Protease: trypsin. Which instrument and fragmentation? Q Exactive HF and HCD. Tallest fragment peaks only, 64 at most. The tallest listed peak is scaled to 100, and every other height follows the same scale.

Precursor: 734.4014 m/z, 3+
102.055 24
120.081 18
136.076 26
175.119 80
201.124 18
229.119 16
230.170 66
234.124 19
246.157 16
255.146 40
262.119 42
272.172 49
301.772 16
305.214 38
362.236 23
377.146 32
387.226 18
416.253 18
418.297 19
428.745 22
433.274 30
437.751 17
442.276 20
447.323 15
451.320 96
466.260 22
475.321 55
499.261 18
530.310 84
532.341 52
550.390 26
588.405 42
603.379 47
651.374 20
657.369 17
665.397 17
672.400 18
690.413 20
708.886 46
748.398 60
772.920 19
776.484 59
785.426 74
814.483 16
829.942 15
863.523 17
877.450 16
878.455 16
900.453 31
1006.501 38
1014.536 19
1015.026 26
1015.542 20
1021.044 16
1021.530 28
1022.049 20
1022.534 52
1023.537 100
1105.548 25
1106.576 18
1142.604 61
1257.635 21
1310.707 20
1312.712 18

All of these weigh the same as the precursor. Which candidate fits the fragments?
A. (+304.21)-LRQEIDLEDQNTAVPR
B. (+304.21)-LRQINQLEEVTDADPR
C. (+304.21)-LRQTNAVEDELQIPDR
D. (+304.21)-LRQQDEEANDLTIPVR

Pick A, (+304.21)-LRQEIDLEDQNTAVPR. The b and y ions that match come to 13 for A, 3 for B, 2 for C and 2 for D.

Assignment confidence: firm
What each peak is: 102.055 imm. E; 175.119 y1; 255.146 y2-17; 272.172 y2; 305.214 intact tag; 416.253 b4^2+; 418.297 b1; 442.276 y4; 530.310 b6^2+; 651.374 b8^2+; 657.369 y6; 708.886 b9^2+; 772.920 b10^2+; 785.426 y7; 814.483 b4-17; 829.942 b11^2+; 900.453 y8